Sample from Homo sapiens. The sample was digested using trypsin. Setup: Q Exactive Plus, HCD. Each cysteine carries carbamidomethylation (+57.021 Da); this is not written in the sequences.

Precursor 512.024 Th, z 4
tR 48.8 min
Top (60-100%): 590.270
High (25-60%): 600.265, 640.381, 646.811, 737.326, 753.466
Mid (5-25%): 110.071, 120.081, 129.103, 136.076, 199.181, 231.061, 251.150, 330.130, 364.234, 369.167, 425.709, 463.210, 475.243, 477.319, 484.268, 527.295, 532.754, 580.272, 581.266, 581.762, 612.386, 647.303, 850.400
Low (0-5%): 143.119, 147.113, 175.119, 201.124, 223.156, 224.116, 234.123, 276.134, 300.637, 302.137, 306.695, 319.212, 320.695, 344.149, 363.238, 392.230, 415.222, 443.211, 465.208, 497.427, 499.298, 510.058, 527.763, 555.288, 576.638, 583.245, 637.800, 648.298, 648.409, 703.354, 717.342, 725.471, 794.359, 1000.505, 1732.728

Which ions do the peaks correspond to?
175.119 is y1+, 463.210 is y3+, 600.265 is y4+, 300.637 is y4++, 737.326 is y5+, 369.167 is y5++, 425.709 is y6++, 475.243 is y7++, 532.754 is y8++, 590.270 is y9++, 646.811 is y10++, 703.354 is y11++, 251.150 is b2+, 364.234 is b3+, 477.319 is b4+, 640.381 is b5+, 320.695 is b5++, 753.466 is b6+, 583.245 is y4-NH3+, 581.266 is y9-H2O++, 581.762 is y9-NH3++, 223.156 is a2+, 612.386 is a5+, 725.471 is a6+, 231.061 is N[+0.9840]D internal, 330.130 is N[+0.9840]DV internal, 443.211 is IN[+0.9840]DV internal, 527.295 is HLIY internal, 110.071 is H immonium, 136.076 is Y immonium

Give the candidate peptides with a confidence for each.
LHLIYLIN[+0.9840]DVLHHCQR
Match confidence: 99%